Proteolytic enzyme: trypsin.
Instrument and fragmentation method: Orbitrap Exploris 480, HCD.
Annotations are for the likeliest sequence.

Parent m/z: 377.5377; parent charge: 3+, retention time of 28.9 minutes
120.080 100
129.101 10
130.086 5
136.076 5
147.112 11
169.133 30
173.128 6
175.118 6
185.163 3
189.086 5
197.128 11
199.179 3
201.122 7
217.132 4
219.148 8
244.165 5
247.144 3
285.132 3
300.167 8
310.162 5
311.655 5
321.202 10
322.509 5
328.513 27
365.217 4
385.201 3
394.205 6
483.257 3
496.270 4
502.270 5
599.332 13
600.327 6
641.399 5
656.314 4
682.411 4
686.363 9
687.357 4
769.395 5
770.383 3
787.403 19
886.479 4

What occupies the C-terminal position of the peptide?
Lysine (K).

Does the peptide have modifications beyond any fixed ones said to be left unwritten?
None.

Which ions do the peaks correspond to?
120.080 immonium F, 129.101 y1-H2O, 130.086 y1-NH3, 147.112 y1, 169.133 internal PV-CO, 189.086 internal TS, 197.128 internal PV, 201.122 y2-NH3, 217.132 a2, 285.132 internal HF, 300.167 y5^2, 328.513 y9^3, 365.217 y3, 385.201 y7-H2O^2, 394.205 y7^2, 483.257 y9-H2O^2, 502.270 y4, 599.332 y5, 686.363 y6, 769.395 y7-H2O, 770.383 y7-NH3, 787.403 y7, 886.479 y8

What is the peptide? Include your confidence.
{"FPVTSPHFAK": "firm"}